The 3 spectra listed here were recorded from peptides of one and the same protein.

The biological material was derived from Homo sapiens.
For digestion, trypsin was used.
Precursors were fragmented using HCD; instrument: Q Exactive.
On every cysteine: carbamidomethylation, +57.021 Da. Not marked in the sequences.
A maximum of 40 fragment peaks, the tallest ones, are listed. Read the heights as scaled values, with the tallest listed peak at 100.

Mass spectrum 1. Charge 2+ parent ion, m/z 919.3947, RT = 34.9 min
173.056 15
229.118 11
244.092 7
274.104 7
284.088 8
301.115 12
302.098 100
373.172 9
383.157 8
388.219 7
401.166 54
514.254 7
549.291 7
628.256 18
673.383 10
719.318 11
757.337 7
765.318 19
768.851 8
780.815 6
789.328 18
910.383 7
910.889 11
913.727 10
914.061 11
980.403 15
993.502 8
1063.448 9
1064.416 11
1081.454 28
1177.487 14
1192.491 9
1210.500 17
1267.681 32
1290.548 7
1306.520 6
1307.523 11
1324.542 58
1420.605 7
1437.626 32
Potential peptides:
#1 DGQ[+0.9840]VINETSQHHDDLE: very strong, 99%
Fragment matches: 302.098 is b3, 1324.542 is y11, 401.166 is b4, 1437.626 is y12, 1081.454 is y9, 765.318 is y6, 789.328 is b14++, 628.256 is y5, 1210.500 is y10, 980.403 is y8, 173.056 is b2, 910.889 is p-NH3++, 229.118 is internal Q[+0.9840]V, 719.318 is y12++, 1307.523 is y11-NH3, 1063.448 is y9-H2O, 1192.491 is y10-H2O, 373.172 is a4, 768.851 is y13++, 284.088 is b3-H2O, 383.157 is b4-H2O, 1420.605 is y12-NH3, 244.092 is internal NE, 514.254 is b5, 757.337 is b7, 274.104 is a3, 1306.520 is y11-H2O, 780.815 is b14-NH3++

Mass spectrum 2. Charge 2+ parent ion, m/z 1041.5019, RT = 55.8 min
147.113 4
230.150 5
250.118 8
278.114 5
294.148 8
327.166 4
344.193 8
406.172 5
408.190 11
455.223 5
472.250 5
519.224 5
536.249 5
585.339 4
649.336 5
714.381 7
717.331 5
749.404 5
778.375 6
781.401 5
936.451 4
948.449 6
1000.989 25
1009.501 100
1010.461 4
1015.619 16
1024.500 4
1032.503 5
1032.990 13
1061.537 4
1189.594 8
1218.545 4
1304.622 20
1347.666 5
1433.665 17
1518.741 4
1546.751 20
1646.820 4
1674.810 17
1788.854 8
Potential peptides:
#1 NYQDTIGRLQDEIQNM[+15.9949]K: very strong, 99%
Fragment matches: 1009.501 is p-CH4SO++, 1304.622 is b11, 1546.751 is b13, 1674.810 is b14, 1433.665 is b12, 1032.990 is p-NH3++, 408.190 is y3, 294.148 is y2, 1189.594 is b10, 344.193 is y3-CH4SO, 1788.854 is b15, 250.118 is a2, 714.381 is y6-CH4SO, 778.375 is y6, 948.449 is b8, 717.331 is b12++, 230.150 is y2-CH4SO, 536.249 is y4, 1032.503 is p-H2O++, 749.404 is y13-CH4SO++, 519.224 is y4-NH3, 278.114 is b2, 406.172 is b3, 781.401 is y13++, 472.250 is y4-CH4SO, 649.336 is y5, 1347.666 is y11, 1061.537 is b9, 1646.820 is a14, 147.113 is y1, 585.339 is y5-CH4SO

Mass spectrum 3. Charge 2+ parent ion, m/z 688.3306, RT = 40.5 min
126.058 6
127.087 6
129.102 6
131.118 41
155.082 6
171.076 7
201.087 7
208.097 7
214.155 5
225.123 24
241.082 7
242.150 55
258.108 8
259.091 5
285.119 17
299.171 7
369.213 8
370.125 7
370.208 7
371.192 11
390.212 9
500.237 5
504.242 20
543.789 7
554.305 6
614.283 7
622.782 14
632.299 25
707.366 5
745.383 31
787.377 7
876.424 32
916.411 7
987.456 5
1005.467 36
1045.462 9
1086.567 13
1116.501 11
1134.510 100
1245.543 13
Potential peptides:
#1 LQEEMLQREEA: very strong, 99%
Fragment matches: 1134.510 is y9, 242.150 is b2, 1005.467 is y8, 876.424 is y7, 745.383 is y6, 632.299 is y5, 225.123 is b2-NH3, 504.242 is y4, 622.782 is y10-H2O++, 1245.543 is y10-NH3, 371.192 is b3, 1116.501 is y9-H2O, 258.108 is internal QE, 241.082 is internal EE-H2O, 614.283 is y5-H2O, 201.087 is y2-H2O, 500.237 is b4, 987.456 is y8-H2O, 214.155 is a2, 259.091 is internal EE

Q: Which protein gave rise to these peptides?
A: Vimentin (VIM, P08670).

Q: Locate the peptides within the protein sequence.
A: LQEEMLQREEA (189-199), NYQDTIGRLQDEIQNMK (357-373), DGQVINETSQHHDDLE (451-466).

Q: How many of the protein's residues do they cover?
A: Coverage 9% (44/466 residues).